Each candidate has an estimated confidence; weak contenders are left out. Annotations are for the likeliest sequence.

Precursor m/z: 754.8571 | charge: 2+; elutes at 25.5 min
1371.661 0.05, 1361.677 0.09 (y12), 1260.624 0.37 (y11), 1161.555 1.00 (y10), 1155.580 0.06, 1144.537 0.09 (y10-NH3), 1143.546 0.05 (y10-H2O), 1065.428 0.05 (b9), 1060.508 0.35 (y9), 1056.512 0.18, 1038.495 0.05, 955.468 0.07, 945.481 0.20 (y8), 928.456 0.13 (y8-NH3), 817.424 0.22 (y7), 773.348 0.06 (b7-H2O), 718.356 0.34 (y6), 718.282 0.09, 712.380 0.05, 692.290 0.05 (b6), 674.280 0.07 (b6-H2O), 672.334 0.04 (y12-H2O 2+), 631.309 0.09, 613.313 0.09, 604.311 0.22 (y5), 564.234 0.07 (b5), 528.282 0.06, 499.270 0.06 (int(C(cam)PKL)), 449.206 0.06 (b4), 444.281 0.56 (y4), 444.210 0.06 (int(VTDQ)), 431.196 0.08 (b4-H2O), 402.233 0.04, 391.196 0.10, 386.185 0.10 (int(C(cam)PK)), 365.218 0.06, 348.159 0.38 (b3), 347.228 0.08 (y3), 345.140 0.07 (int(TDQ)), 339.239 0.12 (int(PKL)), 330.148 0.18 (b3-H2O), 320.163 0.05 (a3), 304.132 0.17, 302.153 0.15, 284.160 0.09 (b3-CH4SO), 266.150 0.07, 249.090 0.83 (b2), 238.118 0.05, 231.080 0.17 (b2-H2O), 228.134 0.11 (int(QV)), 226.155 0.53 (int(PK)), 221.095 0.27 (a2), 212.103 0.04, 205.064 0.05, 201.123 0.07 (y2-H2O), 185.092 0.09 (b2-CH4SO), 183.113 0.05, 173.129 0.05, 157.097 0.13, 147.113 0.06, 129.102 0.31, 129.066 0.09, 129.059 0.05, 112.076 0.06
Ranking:
- M(ox)TVTDQVNC(cam)PKLS	0.99
Modified residues: oxidation on M1 and carbamidomethylation on C9
Formula: C61H105N17O23S2
Calculated monoisotopic mass: 1507.7011 Da
Error: -0.9 ppm
Cleavages seen: 10 of 12
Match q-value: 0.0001
Taxon: Homo sapiens
Neutral mass: 1507.700 Da

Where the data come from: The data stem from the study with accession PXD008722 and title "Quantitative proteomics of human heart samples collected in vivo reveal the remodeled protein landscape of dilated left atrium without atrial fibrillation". The material is from Homo sapiens. Recorded for this sample: material: right atrium biopsy; clinical group: mitral valve regurgitation; fraction: 8. Peptides were produced with trypsin as the protease. The fragmentation method was HCD, and the measurements were made on Q Exactive.